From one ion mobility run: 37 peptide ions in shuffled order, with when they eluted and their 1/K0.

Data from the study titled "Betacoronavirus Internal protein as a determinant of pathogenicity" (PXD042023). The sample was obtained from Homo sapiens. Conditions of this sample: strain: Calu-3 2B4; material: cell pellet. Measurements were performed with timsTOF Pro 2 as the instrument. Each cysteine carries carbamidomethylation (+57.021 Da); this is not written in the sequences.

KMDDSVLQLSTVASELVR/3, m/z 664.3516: 49.3 min, 1/K0 0.936
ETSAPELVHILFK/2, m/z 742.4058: 45.0 min, 1/K0 1.046
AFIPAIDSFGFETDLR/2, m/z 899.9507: 52.2 min, 1/K0 1.108
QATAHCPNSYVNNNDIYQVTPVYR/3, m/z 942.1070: 35.1 min, 1/K0 0.978
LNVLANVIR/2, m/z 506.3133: 39.6 min, 1/K0 0.849
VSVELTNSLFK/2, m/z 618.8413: 41.0 min, 1/K0 0.927
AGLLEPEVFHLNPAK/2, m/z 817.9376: 41.5 min, 1/K0 1.102
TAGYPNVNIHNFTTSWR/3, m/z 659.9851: 39.4 min, 1/K0 0.866
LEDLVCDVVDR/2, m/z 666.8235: 39.2 min, 1/K0 0.956
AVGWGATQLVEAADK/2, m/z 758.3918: 39.8 min, 1/K0 1.023
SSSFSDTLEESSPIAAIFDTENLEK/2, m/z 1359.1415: 53.9 min, 1/K0 1.345
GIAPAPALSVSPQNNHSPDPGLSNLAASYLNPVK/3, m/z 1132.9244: 47.1 min, 1/K0 1.115
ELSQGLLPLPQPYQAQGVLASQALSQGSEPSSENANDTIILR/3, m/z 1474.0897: 52.6 min, 1/K0 1.284
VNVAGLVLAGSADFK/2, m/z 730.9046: 46.6 min, 1/K0 1.102
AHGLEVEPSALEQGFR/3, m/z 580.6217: 37.0 min, 1/K0 0.821
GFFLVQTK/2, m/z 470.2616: 37.2 min, 1/K0 0.817
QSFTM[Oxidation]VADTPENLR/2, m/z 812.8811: 32.0 min, 1/K0 1.026
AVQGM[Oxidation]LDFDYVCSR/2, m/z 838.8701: 37.7 min, 1/K0 1.049
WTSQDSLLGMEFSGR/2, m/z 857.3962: 44.4 min, 1/K0 1.059
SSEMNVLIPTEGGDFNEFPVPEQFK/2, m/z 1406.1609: 51.7 min, 1/K0 1.372
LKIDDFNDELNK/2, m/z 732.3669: 33.3 min, 1/K0 0.993
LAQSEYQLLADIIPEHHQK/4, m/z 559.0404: 42.7 min, 1/K0 0.818
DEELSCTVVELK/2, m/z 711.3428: 37.2 min, 1/K0 1.001
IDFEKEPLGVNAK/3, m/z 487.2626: 30.8 min, 1/K0 0.811
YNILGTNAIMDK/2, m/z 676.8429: 38.9 min, 1/K0 0.976
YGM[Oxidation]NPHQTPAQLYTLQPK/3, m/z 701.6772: 28.9 min, 1/K0 0.877
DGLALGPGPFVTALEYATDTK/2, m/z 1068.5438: 56.2 min, 1/K0 1.241
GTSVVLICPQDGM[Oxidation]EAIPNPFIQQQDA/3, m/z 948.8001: 54.4 min, 1/K0 1.013
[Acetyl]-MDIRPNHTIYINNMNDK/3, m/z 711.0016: 36.1 min, 1/K0 0.890
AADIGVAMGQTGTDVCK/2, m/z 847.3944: 30.2 min, 1/K0 1.080
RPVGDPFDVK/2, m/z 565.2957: 23.6 min, 1/K0 0.894
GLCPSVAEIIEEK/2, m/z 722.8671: 41.3 min, 1/K0 1.016
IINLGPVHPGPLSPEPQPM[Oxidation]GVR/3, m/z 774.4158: 38.7 min, 1/K0 0.918
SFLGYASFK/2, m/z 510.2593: 38.0 min, 1/K0 0.825
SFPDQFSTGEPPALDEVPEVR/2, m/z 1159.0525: 45.4 min, 1/K0 1.217
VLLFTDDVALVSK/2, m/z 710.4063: 47.1 min, 1/K0 1.008
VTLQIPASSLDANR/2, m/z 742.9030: 37.9 min, 1/K0 1.018